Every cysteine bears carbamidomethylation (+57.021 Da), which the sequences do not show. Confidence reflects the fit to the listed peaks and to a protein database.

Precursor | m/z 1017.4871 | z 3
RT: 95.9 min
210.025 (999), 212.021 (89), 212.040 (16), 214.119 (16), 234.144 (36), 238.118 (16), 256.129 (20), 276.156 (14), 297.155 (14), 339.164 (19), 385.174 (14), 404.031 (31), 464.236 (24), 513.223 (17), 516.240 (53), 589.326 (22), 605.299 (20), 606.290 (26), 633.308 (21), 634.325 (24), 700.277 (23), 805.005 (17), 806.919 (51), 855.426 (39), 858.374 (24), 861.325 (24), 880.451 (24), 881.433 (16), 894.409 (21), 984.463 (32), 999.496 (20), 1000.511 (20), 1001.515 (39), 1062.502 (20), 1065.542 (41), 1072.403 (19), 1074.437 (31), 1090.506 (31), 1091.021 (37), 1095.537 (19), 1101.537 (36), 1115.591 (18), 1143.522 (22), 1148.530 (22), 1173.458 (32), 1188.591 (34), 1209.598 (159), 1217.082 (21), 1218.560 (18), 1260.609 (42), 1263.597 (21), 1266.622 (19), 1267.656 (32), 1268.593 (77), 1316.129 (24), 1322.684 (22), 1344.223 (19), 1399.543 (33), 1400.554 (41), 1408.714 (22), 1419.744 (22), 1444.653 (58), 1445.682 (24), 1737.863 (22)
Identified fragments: 276.156 is y2 +EK, 589.326 is y5 +NKA, 1209.598 is y10, 605.299 is y10 2+, 1322.684 is y11 +L, 1737.863 is y15, 1090.506 is y20 2+, 1188.591 is y22 2+ +PV, 1217.082 is y23 2+ +G, 1260.609 is y24 2+ +S, 1316.129 is y25-NH3 2+, 256.129 is b3-H2O, 385.174 is b4-H2O, 513.223 is b5-H2O
Possible identities:
#1 ATTEQSGPVGGDNVDSNVLPYCSINKAEK (very likely, 90%)
Mods: only the fixed ones; Formula: C127H204N36O49S; Monoisotopic mass: 3049.4299 Da; Precursor mass error: +3.1 ppm; Bond coverage: 9 of 28; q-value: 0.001; Stretches of unproven order: A1-Q5, P8-V9, G10-V14, D15-V18, P20-I24, N25-A27, E28-K29
Probable second peptide in the scan: KAGGSDPLEEYCNDNPETDECRTYDN, charge 3, m/z 1017.08; its peaks: 516.240 is b6, 855.426 is b9, 984.463 is b10, 1072.403 is y8, 1173.458 is y9, 1399.543 is y11

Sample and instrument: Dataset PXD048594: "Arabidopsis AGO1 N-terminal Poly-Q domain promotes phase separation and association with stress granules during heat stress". Source organism: Arabidopsis thaliana. The sample: material: seedlings, GFP immunoprecipitate. The digesting enzyme was trypsin. Note that the instrument was Q Exactive Plus.